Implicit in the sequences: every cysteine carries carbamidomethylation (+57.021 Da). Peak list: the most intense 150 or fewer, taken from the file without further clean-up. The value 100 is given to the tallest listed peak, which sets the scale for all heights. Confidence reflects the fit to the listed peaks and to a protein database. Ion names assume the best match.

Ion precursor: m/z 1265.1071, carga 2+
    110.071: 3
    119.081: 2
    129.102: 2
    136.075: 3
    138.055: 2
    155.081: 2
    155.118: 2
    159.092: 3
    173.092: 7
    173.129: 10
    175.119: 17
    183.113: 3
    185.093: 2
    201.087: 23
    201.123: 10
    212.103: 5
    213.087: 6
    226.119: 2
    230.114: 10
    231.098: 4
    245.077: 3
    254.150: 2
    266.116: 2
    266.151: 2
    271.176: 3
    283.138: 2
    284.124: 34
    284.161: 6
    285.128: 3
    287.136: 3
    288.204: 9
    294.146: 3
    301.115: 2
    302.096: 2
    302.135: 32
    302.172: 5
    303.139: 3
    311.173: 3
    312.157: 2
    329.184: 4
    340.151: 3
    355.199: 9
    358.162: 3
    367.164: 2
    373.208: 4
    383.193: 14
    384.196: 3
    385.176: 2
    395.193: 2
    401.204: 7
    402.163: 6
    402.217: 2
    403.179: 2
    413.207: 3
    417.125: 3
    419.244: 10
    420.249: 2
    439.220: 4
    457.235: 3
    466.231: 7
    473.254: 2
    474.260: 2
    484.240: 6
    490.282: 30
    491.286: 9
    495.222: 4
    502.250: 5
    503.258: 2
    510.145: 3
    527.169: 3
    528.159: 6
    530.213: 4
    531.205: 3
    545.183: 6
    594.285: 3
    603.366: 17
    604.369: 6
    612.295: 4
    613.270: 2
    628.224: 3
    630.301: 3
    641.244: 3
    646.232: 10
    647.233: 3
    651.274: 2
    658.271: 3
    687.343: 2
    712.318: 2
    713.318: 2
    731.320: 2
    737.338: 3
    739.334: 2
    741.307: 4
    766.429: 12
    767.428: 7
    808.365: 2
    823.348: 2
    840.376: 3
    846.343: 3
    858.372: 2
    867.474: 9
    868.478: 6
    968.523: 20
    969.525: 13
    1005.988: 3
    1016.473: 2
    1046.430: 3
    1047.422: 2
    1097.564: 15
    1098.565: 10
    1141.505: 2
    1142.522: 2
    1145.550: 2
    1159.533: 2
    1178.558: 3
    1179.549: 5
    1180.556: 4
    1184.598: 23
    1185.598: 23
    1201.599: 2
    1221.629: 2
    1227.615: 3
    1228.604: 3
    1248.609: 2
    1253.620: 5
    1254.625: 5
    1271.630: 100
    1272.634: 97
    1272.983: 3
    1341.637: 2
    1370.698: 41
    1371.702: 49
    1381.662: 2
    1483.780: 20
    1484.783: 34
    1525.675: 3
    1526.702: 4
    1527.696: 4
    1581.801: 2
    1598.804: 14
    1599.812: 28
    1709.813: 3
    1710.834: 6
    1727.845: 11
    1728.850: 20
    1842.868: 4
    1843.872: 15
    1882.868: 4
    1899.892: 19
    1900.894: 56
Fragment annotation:
136.075 → Y immonium
173.092 → a2
173.129 → int TV-CO
175.119 → y1
183.113 → int TV-H2O
201.087 → b2
201.123 → int TV
212.103 → int TQ-H2O
213.087 → int ET-H2O
230.114 → int TQ
231.098 → int ET
245.077 → int DE
271.176 → y2-NH3
284.124 → b3-H2O
284.161 → int TVT-H2O
285.128 → b3-H2O M+1
287.136 → int TQG
288.204 → y2
301.115 → int QGD
302.096 → int GDE
302.135 → b3
302.172 → int TVT
303.139 → b3 M+1
311.173 → int VTQ-H2O
329.184 → int VTQ
340.151 → int EDL-H2O
358.162 → int EDL
373.208 → a4
383.193 → b4-H2O
384.196 → b4-H2O M+1
401.204 → b4
402.163 → int TQGD
402.217 → y3-NH3
403.179 → int VSSE
417.125 → int GDED
419.244 → y3
420.249 → y3 M+1
473.254 → y4-NH3
484.240 → b5-H2O
490.282 → y4
491.286 → y4 M+1
502.250 → b5
503.258 → b5 M+1
603.366 → y5
604.369 → y5 M+1
612.295 → b6-H2O
630.301 → b6
766.429 → y6
767.428 → y6 M+1
867.474 → y7
868.478 → y7 M+1
968.523 → y8
969.525 → y8 M+1
1046.430 → b10
1097.564 → y9
1098.565 → y9 M+1
1141.505 → b11-H2O
1184.598 → y10
1185.598 → y10 M+1
1253.620 → y11-H2O
1254.625 → y11-H2O M+1
1271.630 → y11
1272.634 → y11 M+1
1370.698 → y12
1371.702 → y12 M+1
1483.780 → y13
1484.783 → y13 M+1
1581.801 → y14-NH3
1598.804 → y14
1710.834 → y15-NH3
1727.845 → y15
1728.850 → y15 M+1
1842.868 → y16
1882.868 → y17-NH3
1899.892 → y17
Proposed peptide: AETVTQGDEDLVSSETTYIAMLR
Confidence: 99%
Mods: none; Molecular formula: C106H173N27O42S; Calculated monoisotopic mass: 2528.1952 Da; Precursor mass error: +1.8 ppm; Matched intensity: 74%; Backbone bonds with an ion: 21 of 22; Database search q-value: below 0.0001; Source protein: Arginine decarboxylase (TGME49_280700, A0A125YK43); Residues: 184-206; Taxon: Toxoplasma gondii; Residues the ladder does not order: A1-E2

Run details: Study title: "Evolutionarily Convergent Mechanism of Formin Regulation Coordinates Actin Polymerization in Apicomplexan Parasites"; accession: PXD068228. Derived from Toxoplasma gondii ME49. The digest was prepared with trypsin. The peptides were measured on Orbitrap Eclipse.